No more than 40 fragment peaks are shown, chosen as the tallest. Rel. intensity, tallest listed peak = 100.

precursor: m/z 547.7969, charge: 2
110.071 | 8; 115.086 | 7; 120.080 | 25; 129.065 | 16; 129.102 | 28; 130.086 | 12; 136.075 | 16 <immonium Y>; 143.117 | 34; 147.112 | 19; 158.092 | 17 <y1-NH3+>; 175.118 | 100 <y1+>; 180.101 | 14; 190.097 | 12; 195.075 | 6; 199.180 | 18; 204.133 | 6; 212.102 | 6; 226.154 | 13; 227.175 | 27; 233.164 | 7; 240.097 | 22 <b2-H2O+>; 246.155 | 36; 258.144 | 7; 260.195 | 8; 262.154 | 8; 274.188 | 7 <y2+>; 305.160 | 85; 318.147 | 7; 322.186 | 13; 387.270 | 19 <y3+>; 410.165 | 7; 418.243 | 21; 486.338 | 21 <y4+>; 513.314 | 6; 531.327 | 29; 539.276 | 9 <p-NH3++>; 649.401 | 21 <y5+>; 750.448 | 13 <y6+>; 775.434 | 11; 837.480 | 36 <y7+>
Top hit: EQSTYVLVR 99%
Modifications: none
Precursor mass error: +2.3 ppm
Explained intensity: 36%
Cleavages seen: 7 of 8
Neutral mass: 1093.579 Da

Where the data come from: Sample origin: Homo sapiens. Sample conditions: clinical group: histologically normal; time: adult; material: heart; extract: SDS-PAGE gel protein fractionation; method: gel fractionation, LTQ Orbitrap Elite; fraction: 06. The protein sample was treated with trypsin for digestion. Fragmentation: HCD.